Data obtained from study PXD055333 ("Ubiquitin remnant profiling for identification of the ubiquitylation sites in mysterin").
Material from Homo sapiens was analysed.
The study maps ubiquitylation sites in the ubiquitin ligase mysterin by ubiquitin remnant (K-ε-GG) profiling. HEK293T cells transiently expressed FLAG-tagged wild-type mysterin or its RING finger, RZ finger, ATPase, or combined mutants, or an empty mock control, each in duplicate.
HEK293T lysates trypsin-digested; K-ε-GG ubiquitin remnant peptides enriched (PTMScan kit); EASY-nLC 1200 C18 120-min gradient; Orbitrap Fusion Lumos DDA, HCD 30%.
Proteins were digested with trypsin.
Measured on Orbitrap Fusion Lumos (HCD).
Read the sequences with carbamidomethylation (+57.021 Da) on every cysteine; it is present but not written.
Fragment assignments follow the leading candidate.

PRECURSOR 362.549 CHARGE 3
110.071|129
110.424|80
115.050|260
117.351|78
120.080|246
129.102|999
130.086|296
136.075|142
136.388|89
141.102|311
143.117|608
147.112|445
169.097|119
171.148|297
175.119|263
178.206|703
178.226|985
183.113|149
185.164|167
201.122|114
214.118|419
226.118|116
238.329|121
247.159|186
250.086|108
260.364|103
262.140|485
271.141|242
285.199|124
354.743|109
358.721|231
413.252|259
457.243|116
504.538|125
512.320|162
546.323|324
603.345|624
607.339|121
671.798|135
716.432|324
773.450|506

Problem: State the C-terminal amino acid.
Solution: It is lysine (K).

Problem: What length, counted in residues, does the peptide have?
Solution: Its length is 10 residues.

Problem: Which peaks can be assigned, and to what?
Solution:
b2 115.050
y1-H2O 129.102
y1-NH3 130.086
y1 147.112
b3 214.118
y2 262.140
y5^2 358.721
int(GIK(gg)) 413.252
int(K(gg)VD) 457.243
int(VGIK(gg)) 512.320
y4 603.345
y5 716.432
y6 773.450

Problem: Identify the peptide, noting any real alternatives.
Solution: GGVVGIK(gg)VDK (0.99)

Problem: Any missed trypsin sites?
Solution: No missed sites.

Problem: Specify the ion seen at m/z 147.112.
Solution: What appears at m/z 147.112 is y1, namely the last residue (K), charge 1+.

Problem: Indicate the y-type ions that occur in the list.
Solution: y1, y2, y4, y5 and y6.